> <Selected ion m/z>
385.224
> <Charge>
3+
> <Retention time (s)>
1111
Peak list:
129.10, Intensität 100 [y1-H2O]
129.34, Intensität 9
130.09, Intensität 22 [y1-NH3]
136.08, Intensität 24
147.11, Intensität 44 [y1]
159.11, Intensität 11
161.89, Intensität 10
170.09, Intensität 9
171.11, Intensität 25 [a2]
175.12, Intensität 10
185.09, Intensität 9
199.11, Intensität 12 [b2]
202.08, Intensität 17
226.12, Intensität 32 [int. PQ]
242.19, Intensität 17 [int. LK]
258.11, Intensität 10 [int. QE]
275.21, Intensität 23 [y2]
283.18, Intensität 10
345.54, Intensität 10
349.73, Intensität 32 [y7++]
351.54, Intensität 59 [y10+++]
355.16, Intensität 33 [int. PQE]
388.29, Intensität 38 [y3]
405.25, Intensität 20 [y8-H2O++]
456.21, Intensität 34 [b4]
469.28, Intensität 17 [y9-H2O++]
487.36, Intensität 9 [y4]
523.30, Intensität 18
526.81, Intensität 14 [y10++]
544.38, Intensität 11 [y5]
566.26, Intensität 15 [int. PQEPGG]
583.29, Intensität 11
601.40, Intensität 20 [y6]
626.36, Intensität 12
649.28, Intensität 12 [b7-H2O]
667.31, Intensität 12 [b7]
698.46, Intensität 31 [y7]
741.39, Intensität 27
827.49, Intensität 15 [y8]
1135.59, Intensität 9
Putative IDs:
* TPQEPGGVLKK - 99%
Modifications: none | Monoisotopic mass: 1152.6503 Da | Share of listed intensity explained: 77% | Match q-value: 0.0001 | Taxon: Mus musculus | Observed mass: 1152.650 Da

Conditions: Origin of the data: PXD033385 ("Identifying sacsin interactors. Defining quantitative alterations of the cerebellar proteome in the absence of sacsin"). Organisms in this study: Homo sapiens and Mus musculus. The sample: strain: C57BL/6; material: cerebellum; genotype: wild type; extract: whole tissue lysate (8 M urea); method: Orbitrap Exploris 480. Protease for the digest: trypsin. Fragmentation was done with HCD.